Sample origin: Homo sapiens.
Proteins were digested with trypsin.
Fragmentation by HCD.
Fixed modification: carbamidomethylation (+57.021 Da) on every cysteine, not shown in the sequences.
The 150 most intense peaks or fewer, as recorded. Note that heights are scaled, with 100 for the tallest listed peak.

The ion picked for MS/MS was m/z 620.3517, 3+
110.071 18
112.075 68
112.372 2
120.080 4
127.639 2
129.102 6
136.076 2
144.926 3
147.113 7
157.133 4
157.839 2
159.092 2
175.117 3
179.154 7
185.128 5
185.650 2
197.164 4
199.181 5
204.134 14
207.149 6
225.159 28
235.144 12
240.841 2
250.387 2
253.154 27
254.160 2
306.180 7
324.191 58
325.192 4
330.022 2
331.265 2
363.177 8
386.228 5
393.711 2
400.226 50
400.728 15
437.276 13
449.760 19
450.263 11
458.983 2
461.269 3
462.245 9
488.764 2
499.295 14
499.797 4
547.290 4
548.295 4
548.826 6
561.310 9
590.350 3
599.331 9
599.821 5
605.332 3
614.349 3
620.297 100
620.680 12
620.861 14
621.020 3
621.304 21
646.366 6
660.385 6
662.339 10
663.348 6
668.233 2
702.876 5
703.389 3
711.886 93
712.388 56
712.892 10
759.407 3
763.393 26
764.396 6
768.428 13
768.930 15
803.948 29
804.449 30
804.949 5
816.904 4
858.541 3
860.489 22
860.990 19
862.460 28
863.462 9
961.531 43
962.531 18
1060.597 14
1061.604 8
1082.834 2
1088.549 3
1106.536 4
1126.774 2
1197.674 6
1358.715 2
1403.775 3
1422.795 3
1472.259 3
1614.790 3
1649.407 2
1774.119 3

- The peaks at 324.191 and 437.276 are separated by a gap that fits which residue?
  The gap comes to 113.085. The residue that fits is leucine or isoleucine (L/I), residue mass 113.084.

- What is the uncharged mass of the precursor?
  Result 1858.033 Da; calc: (m/z − 1.00728) × 3.

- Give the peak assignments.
  711.886,y16(2+)
112.075,a1
324.191,b3
712.388,y16(2+)+i
400.226,b8(2+)
961.531,y11
804.449,y18(2+)+i
803.948,y18(2+)
225.159,a2
862.460,y10
253.154,b2
763.393,y9
860.489,y19(2+)
449.760,b9(2+)
860.990,y19(2+)+i
962.531,y11+i
110.071,immonium H
400.728,b8(2+)+i
768.930,y17(2+)+i
204.134,y2
1060.597,y12
499.295,b10(2+)
768.428,y17(2+)
437.276,b4
235.144,b2-H2O
450.263,b9(2+)+i
662.339,y8
712.892,y16(2+)+2i
561.310,int PGAHVV
462.245,int PGAHV
599.331,y13(2+)
863.462,y10+i
363.177,int PGAH
1061.604,y12+i
147.113,y1
306.180,b3-H2O
663.348,y8+i
129.102,y1-H2O
764.396,y9+i
548.826,b11(2+)
185.128,int LA
804.949,y18(2+)+2i
702.876,y16-H2O(2+)
499.797,b10(2+)+i
325.192,b3+i
157.133,int LA-CO
614.349,parent-H2O(3+)
590.350,b12-H2O(2+)
461.269,y5
254.160,b2+i

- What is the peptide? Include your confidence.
    (+42.01)-PLALPGAHVVVTGGSSGIGK | 0.99

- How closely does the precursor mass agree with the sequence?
  m/z calculated: 620.3510. Resulting error: +1.1 ppm.